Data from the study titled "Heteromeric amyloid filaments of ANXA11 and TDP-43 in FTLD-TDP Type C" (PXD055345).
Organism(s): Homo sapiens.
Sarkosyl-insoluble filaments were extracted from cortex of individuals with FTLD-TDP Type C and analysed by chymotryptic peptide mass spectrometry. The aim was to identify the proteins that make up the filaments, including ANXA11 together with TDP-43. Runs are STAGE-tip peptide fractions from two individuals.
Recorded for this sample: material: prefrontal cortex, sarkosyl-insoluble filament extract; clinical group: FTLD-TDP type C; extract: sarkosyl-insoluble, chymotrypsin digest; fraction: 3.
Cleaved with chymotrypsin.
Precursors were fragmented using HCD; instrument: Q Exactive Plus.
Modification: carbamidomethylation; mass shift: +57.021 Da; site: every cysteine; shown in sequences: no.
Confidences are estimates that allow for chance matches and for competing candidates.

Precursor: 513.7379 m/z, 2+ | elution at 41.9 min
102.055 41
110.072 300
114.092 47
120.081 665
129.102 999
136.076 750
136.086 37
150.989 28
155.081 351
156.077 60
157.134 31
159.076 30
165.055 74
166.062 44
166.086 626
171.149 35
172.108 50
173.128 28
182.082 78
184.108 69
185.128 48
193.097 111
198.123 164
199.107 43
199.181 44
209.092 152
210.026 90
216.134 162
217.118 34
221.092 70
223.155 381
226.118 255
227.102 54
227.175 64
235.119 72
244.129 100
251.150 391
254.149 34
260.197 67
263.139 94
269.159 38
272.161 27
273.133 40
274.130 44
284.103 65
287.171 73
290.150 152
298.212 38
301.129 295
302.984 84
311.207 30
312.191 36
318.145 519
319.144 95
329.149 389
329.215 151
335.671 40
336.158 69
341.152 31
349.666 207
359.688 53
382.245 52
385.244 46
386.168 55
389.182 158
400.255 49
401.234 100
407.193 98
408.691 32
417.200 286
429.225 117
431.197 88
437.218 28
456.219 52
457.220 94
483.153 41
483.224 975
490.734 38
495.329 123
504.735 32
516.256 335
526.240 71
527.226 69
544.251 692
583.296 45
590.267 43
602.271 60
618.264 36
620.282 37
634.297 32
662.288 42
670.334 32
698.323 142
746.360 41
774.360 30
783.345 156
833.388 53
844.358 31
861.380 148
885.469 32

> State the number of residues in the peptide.
Number of residues: 8.

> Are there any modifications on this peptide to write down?
No modifications to list.

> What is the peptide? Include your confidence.
DKYHPGYF
Confidence in the match: 99%

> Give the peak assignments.
imm. H (110.072), imm. F (120.081), imm. Y (136.076), internal PG (155.081), y1 (166.086), internal GY-CO (193.097), a2 (216.134), internal GY (221.092), b2-H2O (226.118), b2-NH3 (227.102), internal HP (235.119), b2 (244.129), internal YH-CO (273.133), internal YH (301.129), internal PGY (318.145), y2 (329.149), b6-NH3 2+ (341.152), b6 2+ (349.666), y3 (386.168), b3-H2O (389.182), b3 (407.193), internal KYH (429.225), b7 2+ (431.197), y7 2+ (456.219), y4 (483.224), precursor-H2O 2+ (504.735), a4 (516.256), b4-H2O (526.240), b4-NH3 (527.226), b4 (544.251), y5 (620.282), a6 (670.334), b6 (698.323), y6 (783.345), a7 (833.388), b7-NH3 (844.358), b7 (861.380)

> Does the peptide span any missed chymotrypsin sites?
2 missed: after Y3 and Y7.

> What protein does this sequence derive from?
Large ribosomal subunit protein uL15 (RPL27A, P46776), residues 46 to 53.